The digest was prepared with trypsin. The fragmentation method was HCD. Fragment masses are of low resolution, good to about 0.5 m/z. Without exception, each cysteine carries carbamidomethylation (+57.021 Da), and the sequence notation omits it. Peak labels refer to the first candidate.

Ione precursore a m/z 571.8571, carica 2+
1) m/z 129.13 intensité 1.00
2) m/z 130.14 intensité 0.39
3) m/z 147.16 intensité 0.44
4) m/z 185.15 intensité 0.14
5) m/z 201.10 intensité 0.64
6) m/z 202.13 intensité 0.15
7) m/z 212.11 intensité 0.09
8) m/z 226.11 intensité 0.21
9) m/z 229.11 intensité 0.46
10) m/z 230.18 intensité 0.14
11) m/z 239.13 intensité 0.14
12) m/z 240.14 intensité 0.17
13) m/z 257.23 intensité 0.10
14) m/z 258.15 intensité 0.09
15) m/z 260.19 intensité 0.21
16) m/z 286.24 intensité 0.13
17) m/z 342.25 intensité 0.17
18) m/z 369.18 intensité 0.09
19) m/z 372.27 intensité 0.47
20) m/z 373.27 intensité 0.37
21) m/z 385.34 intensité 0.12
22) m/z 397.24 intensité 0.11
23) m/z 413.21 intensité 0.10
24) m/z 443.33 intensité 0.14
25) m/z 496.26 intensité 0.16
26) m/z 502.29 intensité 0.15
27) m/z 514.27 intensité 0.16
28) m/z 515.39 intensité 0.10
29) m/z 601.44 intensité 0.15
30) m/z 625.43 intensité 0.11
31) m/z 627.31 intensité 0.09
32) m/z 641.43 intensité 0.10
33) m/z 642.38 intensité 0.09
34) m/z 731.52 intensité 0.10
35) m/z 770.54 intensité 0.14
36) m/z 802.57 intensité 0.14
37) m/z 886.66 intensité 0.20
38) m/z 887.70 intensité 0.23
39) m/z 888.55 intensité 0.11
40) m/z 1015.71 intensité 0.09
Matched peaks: none
Leading candidate: not identified